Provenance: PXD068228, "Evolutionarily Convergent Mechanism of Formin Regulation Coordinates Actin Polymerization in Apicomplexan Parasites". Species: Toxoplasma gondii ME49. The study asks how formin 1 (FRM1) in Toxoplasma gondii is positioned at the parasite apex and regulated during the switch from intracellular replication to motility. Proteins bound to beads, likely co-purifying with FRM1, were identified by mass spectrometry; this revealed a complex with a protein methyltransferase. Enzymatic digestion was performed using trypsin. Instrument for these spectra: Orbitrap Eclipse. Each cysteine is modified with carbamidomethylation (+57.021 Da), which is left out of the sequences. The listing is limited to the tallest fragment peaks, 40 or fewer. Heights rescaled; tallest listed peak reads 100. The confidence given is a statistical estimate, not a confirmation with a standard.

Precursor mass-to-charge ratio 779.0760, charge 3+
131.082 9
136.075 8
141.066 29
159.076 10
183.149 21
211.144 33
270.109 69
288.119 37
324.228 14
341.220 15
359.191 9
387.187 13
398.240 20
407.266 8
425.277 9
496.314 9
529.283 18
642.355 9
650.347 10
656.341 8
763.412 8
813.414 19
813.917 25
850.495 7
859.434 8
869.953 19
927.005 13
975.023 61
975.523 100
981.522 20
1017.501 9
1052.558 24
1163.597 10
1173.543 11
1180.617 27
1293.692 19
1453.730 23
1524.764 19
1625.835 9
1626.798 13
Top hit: GTEVPLLTACIQATTHIMGPPK, near certain
Molecular formula: C102H171N27O31S2; Precursor mass error: -0.6 ppm; Bonds covered: 15 of 21; Protein match: Rhoptry neck protein RON3 (RON3, S8EX30); Position in protein: 1595-1616; Taxon: Toxoplasma gondii; Neutral mass: 2334.206 Da; Residues the ladder does not order: G1-T2, P5-L6, T14-H16, P20-K22
Marked peaks:
975.523	y18^2+ iso1
270.109	b3-H2O
975.023	y18^2+
288.119	b3
211.144	internal-PL
141.066	b2-H2O
1180.617	y11
813.917	y15^2+ iso1
1052.558	y10
1453.730	y13
183.149	internal-PL-CO
981.522	y9
398.240	y4
1524.764	y14
1293.692	y12
813.414	y15^2+
869.953	y16^2+
529.283	y5
341.220	y3
324.228	internal-PLL
387.187	b4
159.076	b2
1163.597	y11-NH3
642.355	y6
496.314	internal-PLLTA
131.082	a2
359.191	a4
425.277	internal-PLLT
1625.835	y15
656.341	internal-PLLTAC